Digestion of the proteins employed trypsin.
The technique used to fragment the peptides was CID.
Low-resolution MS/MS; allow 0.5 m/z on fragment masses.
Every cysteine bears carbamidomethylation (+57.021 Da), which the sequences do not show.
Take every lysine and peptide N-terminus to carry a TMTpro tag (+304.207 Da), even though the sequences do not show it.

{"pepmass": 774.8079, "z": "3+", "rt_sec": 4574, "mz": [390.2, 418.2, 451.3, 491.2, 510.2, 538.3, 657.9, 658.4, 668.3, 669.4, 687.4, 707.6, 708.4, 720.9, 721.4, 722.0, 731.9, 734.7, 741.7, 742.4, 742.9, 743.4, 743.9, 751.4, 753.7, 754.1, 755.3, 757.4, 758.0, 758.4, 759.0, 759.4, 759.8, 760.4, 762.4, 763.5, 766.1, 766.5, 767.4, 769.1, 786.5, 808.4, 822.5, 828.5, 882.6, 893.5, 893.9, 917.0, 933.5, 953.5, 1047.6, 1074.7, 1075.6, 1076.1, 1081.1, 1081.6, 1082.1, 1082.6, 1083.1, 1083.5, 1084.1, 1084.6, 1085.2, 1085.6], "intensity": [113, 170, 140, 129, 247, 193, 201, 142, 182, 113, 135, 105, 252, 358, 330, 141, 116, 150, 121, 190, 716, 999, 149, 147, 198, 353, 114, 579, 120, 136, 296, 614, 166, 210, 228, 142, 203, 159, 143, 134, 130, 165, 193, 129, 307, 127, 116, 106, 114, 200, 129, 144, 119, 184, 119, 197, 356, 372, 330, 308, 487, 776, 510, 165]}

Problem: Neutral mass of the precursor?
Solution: It is 2321.402 Da, since (m/z − 1.00728) × 3 gives that value.

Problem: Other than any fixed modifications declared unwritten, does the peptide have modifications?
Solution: Nope.

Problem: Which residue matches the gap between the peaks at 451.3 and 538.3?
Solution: Taking the difference yields 87.0, in agreement with serine (S), residue mass 87.0.

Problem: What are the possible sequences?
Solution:
#1 IHLVDKWNGLSK (0.99)

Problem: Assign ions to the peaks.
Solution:
390.2: a1
418.2: b1
451.3: y1
538.3: y2
657.9: b6²⁺
708.4: y4
720.9: y7²⁺
769.1: precursor-H2O³⁺
822.5: y5
882.6: b5

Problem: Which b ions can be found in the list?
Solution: b1, b5 and b6.